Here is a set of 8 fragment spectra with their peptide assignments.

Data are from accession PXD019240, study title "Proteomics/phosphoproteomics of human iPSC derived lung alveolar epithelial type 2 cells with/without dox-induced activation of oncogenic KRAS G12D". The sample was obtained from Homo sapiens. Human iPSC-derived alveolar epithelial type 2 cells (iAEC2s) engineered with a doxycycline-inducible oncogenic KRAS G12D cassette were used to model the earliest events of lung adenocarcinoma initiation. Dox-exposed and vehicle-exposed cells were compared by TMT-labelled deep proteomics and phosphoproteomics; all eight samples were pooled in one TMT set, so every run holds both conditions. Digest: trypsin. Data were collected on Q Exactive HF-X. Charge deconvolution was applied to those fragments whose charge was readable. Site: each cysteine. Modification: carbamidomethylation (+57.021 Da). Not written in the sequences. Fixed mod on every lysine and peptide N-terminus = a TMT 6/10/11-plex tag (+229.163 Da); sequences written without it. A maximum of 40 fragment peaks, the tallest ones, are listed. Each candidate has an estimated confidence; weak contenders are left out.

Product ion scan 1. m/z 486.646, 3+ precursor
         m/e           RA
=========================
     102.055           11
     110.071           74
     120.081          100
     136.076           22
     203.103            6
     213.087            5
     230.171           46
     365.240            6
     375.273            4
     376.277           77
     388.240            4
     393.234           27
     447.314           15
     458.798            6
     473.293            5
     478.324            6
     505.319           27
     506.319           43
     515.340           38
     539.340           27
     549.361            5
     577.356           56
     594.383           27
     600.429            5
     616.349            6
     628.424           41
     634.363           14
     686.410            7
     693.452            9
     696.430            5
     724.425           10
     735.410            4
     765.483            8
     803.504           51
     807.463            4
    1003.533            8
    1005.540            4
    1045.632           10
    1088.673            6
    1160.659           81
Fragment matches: 376.277 (y1), 447.314 (y2), 594.383 (y3), 693.452 (y4), 515.340 (b3), 628.424 (b4), 765.483 (b5), 506.319 (b7(2+)), 577.356 (y3-NH3), 600.429 (a4), 110.071 (imm. H), 120.081 (imm. F), 230.171 (tag ion)
Call: TALLHVFAK
Match confidence: 0.99
Close rivals: none in contention
From protein: Rho-related GTP-binding protein RhoE (RND3, P61587)
Location: 37-45
Neutral mass: 1456.916 Da

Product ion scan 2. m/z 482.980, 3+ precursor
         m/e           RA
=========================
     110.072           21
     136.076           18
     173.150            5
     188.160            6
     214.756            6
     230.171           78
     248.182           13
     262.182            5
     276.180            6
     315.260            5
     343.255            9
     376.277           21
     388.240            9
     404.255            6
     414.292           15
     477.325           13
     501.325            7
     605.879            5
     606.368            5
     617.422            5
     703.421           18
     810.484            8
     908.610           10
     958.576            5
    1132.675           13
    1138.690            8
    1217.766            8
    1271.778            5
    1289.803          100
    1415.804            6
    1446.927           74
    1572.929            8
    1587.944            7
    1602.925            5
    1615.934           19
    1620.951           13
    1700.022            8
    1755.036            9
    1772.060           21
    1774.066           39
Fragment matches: 376.277 (y1), 617.422 (y4), 958.576 (b5), 1446.927 (parent), 230.171 (tag ion)
Call: NEKGALK
Match confidence: 0.90
Close rivals: none in contention
From protein: Hepatoma-derived growth factor (HDGF, P51858)
Location: 149-155
Neutral mass: 1445.918 Da

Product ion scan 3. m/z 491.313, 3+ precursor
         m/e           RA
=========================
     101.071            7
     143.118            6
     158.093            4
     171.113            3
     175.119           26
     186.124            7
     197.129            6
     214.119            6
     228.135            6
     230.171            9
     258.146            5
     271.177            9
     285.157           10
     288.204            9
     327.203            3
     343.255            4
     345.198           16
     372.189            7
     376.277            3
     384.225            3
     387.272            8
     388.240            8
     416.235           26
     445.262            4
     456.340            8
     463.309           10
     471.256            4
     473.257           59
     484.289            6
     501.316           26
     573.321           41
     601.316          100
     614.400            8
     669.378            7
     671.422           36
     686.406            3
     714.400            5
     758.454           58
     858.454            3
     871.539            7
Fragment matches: 376.277 (y1), 463.309 (y2), 343.255 (b1), 456.340 (b2), 230.171 (tag ion)
Call: LLPGNATISK
Match confidence: 0.90
Close rivals: none in contention
From protein: Protein mono-ADP-ribosyltransferase PARP14 (PARP14, Q460N5)
Location: 859-868
Neutral mass: 1470.917 Da

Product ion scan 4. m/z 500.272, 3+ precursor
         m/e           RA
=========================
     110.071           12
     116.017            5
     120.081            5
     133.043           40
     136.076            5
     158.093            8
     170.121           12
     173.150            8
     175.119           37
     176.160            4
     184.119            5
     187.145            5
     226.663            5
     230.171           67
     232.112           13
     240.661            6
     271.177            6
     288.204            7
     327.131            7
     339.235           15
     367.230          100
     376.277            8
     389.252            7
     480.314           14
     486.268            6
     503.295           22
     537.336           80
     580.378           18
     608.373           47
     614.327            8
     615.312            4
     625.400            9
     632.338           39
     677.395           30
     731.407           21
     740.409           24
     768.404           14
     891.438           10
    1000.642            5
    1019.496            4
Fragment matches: 175.119 (y1), 288.204 (y2), 389.252 (y3), 503.295 (y4), 632.338 (y5), 731.407 (y6), 891.438 (y7), 1019.496 (y9), 367.230 (b1), 184.119 (b1(2+)), 480.314 (b2), 240.661 (b2(2+)), 537.336 (b3), 608.373 (b4), 768.404 (b5), 158.093 (y1-NH3), 271.177 (y2-NH3), 486.268 (y4-NH3), 614.327 (y5-H2O), 615.312 (y5-NH3), 339.235 (a1), 580.378 (a4), 740.409 (a5), 110.071 (imm. H), 133.043 (imm. C(cam)), 230.171 (tag ion)
Call: HIGACVENTLR
Match confidence: 0.99
Close rivals: none in contention
From protein: Phospholipid-transporting ATPase ABCA3 (ABCA3, Q99758)
Location: 1490-1500
Neutral mass: 1497.794 Da

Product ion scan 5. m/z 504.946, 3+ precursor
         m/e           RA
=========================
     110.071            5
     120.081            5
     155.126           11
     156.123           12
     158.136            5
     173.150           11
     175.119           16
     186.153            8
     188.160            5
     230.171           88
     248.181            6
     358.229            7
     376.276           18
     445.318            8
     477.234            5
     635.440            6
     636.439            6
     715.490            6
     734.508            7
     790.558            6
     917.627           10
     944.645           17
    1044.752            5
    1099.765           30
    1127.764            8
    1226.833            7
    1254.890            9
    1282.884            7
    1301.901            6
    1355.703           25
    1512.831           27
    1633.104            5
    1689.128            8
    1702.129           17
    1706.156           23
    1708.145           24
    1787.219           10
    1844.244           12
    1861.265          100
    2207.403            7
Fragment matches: 175.119 (y1), 477.234 (b2), 1512.831 (parent), 120.081 (imm. F), 230.171 (tag ion)
Call: CSFVEKER
Match confidence: 0.90
Close rivals: none in contention
From protein: Inner centromere protein (INCENP, Q9NQS7)
Location: 532-539
Neutral mass: 1511.816 Da

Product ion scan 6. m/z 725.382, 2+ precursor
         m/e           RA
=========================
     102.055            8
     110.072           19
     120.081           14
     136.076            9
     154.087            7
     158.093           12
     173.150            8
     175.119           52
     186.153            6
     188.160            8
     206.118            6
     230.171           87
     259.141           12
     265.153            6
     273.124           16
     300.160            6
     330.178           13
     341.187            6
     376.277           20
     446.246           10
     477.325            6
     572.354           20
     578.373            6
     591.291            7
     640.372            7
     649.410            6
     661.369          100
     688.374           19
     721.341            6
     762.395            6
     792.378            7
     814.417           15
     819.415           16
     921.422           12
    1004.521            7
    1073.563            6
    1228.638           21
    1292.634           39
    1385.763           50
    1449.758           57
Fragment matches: 175.119 (y1), 762.395 (y7), 1004.521 (y9), 446.246 (b2), 688.374 (b4), 819.415 (b5), 158.093 (y1-NH3), 1449.758 (parent), 102.055 (imm. E), 230.171 (tag ion)
Call: SELEMVSGNVR
Match confidence: 0.90
Close rivals: none in contention
From protein: Target of Myb1 membrane trafficking protein (TOM1, O60784)
Location: 222-232
Neutral mass: 1448.749 Da

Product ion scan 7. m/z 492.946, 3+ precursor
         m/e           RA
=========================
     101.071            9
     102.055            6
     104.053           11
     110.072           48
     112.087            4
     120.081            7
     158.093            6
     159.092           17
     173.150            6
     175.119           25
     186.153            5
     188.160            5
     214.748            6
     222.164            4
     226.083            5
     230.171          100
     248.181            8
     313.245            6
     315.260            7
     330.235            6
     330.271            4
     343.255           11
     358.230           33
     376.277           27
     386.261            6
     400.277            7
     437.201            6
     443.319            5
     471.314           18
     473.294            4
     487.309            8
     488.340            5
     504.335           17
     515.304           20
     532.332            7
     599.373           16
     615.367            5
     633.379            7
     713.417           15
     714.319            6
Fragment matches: 376.277 (y1), 504.335 (y2), 633.379 (y3), 358.230 (b1), 471.314 (b2), 599.373 (b3), 713.417 (b4), 487.309 (y2-NH3), 615.367 (y3-H2O), 330.235 (a1), 443.319 (a2), 101.071 (imm. Q), 102.055 (imm. E), 104.053 (imm. M), 230.171 (tag ion)
Call: QIQNMEQK
Match confidence: 0.99
Close rivals: none in contention
From protein: Cilia- and flagella-associated protein 36 (CFAP36, Q96G28)
Location: 294-301
Neutral mass: 1475.816 Da

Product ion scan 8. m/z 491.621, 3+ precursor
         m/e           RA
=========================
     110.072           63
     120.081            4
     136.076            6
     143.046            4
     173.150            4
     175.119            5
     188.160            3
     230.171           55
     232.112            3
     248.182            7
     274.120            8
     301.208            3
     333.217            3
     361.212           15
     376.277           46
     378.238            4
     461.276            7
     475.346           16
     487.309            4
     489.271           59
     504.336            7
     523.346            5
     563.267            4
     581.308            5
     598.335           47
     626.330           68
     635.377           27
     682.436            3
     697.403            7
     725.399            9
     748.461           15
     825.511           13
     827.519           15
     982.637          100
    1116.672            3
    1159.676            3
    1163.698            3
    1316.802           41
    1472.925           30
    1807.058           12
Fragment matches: 376.277 (y1), 475.346 (y2), 635.377 (y3), 748.461 (y4), 361.212 (b1), 489.271 (b2), 626.330 (b3), 725.399 (b4), 333.217 (a1), 461.276 (a2), 598.335 (a3), 697.403 (a4), 110.072 (imm. H), 230.171 (tag ion)
Call: MQHVICVK
Match confidence: 0.99
Close rivals: none in contention
From protein: DDB1- and CUL4-associated factor 13 (DCAF13, Q9NV06)
Location: 325-332
Neutral mass: 1471.841 Da